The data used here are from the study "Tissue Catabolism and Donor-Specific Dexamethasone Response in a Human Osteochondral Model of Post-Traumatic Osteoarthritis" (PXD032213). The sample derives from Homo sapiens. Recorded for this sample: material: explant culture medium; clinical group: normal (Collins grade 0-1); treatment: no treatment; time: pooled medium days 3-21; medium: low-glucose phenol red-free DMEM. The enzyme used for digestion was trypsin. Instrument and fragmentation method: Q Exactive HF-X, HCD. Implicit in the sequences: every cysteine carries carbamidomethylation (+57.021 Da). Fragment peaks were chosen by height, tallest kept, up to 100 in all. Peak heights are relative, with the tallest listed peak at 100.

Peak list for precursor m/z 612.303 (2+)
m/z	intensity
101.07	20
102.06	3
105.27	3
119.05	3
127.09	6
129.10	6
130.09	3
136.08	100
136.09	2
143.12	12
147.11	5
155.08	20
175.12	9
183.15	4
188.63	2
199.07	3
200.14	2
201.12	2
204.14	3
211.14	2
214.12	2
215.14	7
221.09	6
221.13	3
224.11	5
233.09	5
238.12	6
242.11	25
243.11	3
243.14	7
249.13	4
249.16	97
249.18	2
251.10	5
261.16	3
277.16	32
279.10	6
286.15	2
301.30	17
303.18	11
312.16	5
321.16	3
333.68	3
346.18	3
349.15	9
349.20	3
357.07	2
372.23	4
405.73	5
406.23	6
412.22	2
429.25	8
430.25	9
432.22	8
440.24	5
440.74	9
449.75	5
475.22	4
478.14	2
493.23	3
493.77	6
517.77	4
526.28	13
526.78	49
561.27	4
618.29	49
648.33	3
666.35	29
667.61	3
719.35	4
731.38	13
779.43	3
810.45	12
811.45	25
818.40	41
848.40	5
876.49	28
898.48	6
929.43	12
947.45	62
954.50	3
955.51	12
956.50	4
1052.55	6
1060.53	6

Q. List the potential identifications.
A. YLESLGEEQR
Confidence: 0.99
Other possibilities: nothing close

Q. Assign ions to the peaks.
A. imm. Y 136.08, a2+ 249.16, y8+ 947.45, y5+ 618.29, y7+ 818.40, b2+ 277.16, imm. Q 101.07, y6+ 731.38, y8-H2O+ 929.43, y2+ 303.18, y1+ 175.12, y3+ 432.22, internal LE-CO 215.14, internal LE 243.14, y9+ 1060.53, b4-H2O+ 475.22, y4+ 561.27, imm. E 102.06, y2-NH3+ 286.15, internal SL 201.12
Further peaks fit a co-eluting peptide: GLPGSPGNIGPAGK (2+), giving y1+ 147.11, y2+ 204.14, y4+ 372.23, b5+ 412.22, y5+ 429.25, y9+ 810.45, y11+ 954.50